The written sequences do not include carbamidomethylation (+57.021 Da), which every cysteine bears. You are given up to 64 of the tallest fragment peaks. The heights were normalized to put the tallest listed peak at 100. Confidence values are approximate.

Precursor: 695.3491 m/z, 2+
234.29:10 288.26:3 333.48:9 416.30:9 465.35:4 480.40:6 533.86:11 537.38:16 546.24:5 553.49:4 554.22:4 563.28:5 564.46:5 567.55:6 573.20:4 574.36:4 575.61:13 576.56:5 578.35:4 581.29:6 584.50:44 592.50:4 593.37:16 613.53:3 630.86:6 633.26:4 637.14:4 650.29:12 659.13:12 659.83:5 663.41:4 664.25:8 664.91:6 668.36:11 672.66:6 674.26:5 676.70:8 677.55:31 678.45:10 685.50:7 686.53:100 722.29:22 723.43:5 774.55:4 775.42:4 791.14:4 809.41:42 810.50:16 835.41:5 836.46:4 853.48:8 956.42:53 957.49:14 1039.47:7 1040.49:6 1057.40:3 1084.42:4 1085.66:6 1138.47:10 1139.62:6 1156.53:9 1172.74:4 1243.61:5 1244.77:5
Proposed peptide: FGTQFSGQGFVSK [99%]
Theoretical neutral mass: 1388.6725 Da; Matched intensity: 68%; Bond coverage: 9 of 12; Taxon: Serendipita vermifera; Observed mass: 1388.684 Da
Peak annotations:
  234.29 y2
  288.26 b3-H2O
  333.48 y6++ or y3
  416.30 b4-H2O
  480.40 y4
  533.86 y10-H2O++
  537.38 y5
  563.28 b5-H2O
  581.29 b5
  584.50 y11-H2O++
  593.37 y11++
  650.29 b6-H2O
  668.36 b6
  686.53 p-H2O++
  722.29 y7
  723.43 y7 isotope
  809.41 y8
  810.50 y8 isotope
  835.41 b8-H2O
  853.48 b8
  956.42 y9
  957.49 y9 isotope
  1039.47 b10-H2O
  1057.40 b10
  1138.47 b11-H2O
  1156.53 b11
  1243.61 b12
  1244.77 b12 isotope

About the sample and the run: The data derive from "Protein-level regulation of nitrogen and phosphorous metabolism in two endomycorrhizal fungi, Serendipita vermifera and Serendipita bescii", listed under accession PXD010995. Organism: Serendipita vermifera MAFF 305830. Sample conditions: method: 2D LC-MS/MS, LTQ Orbitrap. Protease for the digest: trypsin. Fragments were measured at unit resolution, so match them within 0.5 m/z.